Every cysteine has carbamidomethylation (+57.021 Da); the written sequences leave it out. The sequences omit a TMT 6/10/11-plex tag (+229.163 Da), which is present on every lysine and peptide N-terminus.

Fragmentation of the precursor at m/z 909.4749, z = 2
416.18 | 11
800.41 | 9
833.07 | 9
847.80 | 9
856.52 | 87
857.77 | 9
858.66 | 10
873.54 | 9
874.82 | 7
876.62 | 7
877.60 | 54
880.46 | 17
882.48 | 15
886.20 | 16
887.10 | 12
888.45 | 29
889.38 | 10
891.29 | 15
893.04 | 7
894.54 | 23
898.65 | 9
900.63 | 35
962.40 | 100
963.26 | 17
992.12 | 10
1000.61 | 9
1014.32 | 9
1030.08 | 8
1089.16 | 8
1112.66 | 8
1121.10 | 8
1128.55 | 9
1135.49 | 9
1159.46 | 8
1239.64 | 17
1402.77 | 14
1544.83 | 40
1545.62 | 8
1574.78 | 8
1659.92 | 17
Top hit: WYGPNDPVSLADVR 90%
PTMs: only the fixed ones
Molecular formula: C80[13C]4H125N20[15N]O24
Calculated mass: 1816.9311 Da
Share of listed intensity explained: 45%
Organism: Escherichia coli
Ions assigned:
416.18 | 11 b1
800.41 | 9 unknown
833.07 | 9 unknown
847.80 | 9 unknown
856.52 | 87 y8
857.77 | 9 unknown
858.66 | 10 unknown
873.54 | 9 unknown
874.82 | 7 unknown
876.62 | 7 unknown
877.60 | 54 unknown
880.46 | 17 unknown
882.48 | 15 unknown
886.20 | 16 unknown
887.10 | 12 unknown
888.45 | 29 unknown
889.38 | 10 unknown
891.29 | 15 unknown
893.04 | 7 unknown
894.54 | 23 unknown
898.65 | 9 unknown
900.63 | 35 parent-H2O 2+
962.40 | 100 b6
963.26 | 17 b6 M+1
992.12 | 10 unknown
1000.61 | 9 unknown
1014.32 | 9 unknown
1030.08 | 8 unknown
1089.16 | 8 unknown
1112.66 | 8 unknown
1121.10 | 8 unknown
1128.55 | 9 unknown
1135.49 | 9 unknown
1159.46 | 8 unknown
1239.64 | 17 y12
1402.77 | 14 y13
1544.83 | 40 b12
1545.62 | 8 unknown
1574.78 | 8 unknown
1659.92 | 17 unknown

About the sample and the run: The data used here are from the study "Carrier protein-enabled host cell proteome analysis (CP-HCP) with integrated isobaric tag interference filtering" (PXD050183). The sample material stems from Escherichia coli. Sample conditions: strain: DH5-alpha; material: cell lysate digest; medium: LB broth. Protein cleavage by trypsin. Fragmentation was carried out by CID, with Orbitrap Fusion as the instrument. Fragment m/z values are accurate only to about 0.5.